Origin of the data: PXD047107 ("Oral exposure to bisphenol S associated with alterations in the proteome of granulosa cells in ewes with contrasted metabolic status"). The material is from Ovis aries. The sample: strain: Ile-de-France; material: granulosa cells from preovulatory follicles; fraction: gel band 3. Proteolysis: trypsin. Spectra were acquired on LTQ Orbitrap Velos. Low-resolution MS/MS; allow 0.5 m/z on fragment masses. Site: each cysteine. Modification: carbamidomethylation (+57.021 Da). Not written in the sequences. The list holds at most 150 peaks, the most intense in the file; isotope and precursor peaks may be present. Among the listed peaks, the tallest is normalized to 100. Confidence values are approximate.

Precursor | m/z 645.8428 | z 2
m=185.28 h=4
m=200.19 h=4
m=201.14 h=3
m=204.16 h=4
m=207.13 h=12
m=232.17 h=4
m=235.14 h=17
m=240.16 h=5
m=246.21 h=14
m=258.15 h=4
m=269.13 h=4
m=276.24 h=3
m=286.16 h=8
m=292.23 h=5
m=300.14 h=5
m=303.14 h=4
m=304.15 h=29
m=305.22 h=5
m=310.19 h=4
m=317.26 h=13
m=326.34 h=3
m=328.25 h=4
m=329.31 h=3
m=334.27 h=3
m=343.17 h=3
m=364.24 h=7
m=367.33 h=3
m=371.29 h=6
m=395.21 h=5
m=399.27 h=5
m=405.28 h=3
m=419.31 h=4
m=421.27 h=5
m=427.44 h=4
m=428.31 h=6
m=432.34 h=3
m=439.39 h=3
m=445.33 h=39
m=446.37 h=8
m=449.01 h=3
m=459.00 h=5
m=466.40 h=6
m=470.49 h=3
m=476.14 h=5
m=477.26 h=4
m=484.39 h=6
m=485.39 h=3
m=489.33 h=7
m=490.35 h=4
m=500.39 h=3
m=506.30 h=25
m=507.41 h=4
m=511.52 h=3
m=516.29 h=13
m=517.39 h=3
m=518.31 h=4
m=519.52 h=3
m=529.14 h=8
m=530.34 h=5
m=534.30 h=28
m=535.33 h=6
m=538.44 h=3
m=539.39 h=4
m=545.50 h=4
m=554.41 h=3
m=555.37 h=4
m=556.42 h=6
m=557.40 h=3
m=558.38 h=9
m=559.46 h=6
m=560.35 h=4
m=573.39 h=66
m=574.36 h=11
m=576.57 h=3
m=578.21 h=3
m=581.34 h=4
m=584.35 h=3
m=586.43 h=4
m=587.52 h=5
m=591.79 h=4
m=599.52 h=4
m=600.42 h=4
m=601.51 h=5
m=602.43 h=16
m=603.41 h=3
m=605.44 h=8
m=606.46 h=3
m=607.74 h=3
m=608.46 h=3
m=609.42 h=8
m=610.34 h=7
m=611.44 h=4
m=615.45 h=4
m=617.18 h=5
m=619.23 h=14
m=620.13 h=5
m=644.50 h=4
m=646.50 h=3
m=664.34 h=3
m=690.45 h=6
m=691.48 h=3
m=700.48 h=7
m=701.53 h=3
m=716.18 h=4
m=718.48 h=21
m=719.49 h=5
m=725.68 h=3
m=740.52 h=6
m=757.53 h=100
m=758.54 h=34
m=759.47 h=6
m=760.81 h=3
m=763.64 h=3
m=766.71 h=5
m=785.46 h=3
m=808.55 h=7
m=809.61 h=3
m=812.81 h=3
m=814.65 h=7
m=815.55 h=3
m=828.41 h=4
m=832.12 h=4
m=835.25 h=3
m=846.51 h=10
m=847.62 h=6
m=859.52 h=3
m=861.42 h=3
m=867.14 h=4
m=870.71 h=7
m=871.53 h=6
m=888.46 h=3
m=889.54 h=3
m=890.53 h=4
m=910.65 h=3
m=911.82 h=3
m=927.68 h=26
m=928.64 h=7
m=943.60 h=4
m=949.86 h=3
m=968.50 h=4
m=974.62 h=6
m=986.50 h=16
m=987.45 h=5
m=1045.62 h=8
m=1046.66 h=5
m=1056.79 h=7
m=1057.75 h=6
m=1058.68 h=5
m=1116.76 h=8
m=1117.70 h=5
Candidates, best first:
1) YAEGLLAQQAAR (fairly confident)
PTMs: none | Formula: C56H91N17O18 | Monoisotopic mass: 1289.6728 Da | Error: -1.4 ppm | Bond coverage: 9 of 11 | Order taken from the database: Y1-A2, L6-A7
Assignments:
- 207.13: a2
- 235.14: b2
- 246.21: y2
- 317.26: y3
- 364.24: b3
- 421.27: b4
- 428.31: y4-NH3
- 445.33: y4
- 446.37: y4 M+1
- 506.30: a5
- 516.29: b5-H2O
- 517.39: b5-H2O M+1
- 534.30: b5
- 535.33: b5 M+1
- 573.39: y5
- 574.36: y5 M+1
- 700.48: b7-H2O
- 701.53: b7-H2O M+1
- 718.48: b7
- 719.49: b7 M+1
- 740.52: y7-NH3
- 757.53: y7
- 758.54: y7 M+1
- 846.51: b8
- 847.62: b8 M+1
- 927.68: y9
- 928.64: y9 M+1
- 974.62: b9
- 1045.62: b10
- 1046.66: b10 M+1
- 1116.76: b11
- 1117.70: b11 M+1